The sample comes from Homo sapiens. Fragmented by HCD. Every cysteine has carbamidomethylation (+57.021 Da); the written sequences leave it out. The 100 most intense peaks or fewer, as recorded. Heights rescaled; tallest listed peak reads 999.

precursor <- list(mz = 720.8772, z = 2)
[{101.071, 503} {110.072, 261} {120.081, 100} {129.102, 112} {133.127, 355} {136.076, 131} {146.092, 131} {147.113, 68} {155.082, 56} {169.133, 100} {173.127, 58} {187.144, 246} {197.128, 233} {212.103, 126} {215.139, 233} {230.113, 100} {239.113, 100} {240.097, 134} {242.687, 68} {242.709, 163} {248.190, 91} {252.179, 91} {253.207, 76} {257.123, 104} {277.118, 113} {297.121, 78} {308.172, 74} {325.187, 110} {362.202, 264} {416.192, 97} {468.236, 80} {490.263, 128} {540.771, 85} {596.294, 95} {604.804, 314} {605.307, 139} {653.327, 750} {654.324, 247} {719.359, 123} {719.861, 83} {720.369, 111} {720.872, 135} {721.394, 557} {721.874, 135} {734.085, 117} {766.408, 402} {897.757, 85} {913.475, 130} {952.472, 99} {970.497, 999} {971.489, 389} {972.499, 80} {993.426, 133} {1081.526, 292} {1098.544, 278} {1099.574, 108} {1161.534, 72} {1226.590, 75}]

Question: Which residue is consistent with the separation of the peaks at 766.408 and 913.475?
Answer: The interval measures 147.067 and matches phenylalanine (F), residue mass 147.068.

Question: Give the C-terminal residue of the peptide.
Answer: Lysine [K].

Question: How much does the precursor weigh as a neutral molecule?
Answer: 1439.740 Da. Working: subtract the proton mass 1.00728 from the m/z, then multiply by 2.

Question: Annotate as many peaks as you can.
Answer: 101.071 (imm. Q), 120.081 (imm. F), 129.102 (y1-H2O), 136.076 (imm. Y), 147.113 (y1), 187.144 (a2), 197.128 (b2-H2O), 212.103 (internal TQ-H2O), 215.139 (b2), 230.113 (internal TQ), 257.123 (internal QQ), 325.187 (b3-H2O), 362.202 (y4), 490.263 (y5), 540.771 (y10-H2O²⁺), 604.804 (y11-H2O²⁺), 605.307 (y11-H2O²⁺ M+1), 653.327 (y6), 654.324 (y6 M+1), 720.872 (precursor²⁺), 766.408 (y7), 913.475 (y8), 970.497 (y9), 1081.526 (y10-NH3)

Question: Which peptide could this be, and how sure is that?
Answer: LTQQGFIYQGSAK
Est. probability: 99%

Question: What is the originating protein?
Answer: Protein-glutamine gamma-glutamyltransferase 2 (TGM2, P21980), residues 161 to 173.

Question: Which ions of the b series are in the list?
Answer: b2.